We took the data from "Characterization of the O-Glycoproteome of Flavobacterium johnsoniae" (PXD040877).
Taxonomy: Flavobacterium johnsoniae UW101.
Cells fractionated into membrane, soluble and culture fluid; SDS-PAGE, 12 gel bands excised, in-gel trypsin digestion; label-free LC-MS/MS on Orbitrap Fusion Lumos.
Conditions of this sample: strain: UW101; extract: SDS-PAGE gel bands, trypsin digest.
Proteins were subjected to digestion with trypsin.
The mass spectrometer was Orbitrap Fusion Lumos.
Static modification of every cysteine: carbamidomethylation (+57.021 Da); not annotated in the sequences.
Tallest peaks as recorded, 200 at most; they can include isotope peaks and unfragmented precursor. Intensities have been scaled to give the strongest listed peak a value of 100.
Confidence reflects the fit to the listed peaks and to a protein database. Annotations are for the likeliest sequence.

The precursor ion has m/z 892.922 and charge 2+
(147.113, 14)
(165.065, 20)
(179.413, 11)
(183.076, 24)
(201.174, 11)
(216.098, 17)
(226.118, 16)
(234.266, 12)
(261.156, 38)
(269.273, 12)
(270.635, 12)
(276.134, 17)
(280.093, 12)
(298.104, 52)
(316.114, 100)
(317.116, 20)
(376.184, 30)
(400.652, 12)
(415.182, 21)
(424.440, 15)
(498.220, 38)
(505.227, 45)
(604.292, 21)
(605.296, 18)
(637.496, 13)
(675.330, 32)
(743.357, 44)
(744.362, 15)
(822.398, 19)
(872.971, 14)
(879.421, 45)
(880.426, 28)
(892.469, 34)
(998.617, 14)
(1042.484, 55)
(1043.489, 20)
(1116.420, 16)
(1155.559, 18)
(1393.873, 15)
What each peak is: 316.114 b3; 1042.484 y9; 298.104 b3-H2O; 879.421 y8; 505.227 y4; 743.357 b7; 261.156 y2; 498.220 b5-H2O; 675.330 y6; 376.184 y3; 880.426 y8 isotope; 183.076 b2-H2O; 415.182 b4; 604.292 y5; 1043.489 y9 isotope; 317.116 b3 isotope; 822.398 y7; 1155.559 y10; 216.098 internal TN; 276.134 internal GFA; 744.362 b7 isotope; 147.113 y1
Proposed sequence: [Acetyl]-ASDVTNLYGFAVEDNK, 90%
Formula: C78H117N19O29; Monoisotopic mass: 1783.8265 Da; Intensity explained: 74%; Bonds covered: 12 of 15; Taxon: Flavobacterium johnsoniae; Neutral mass: 1783.829 Da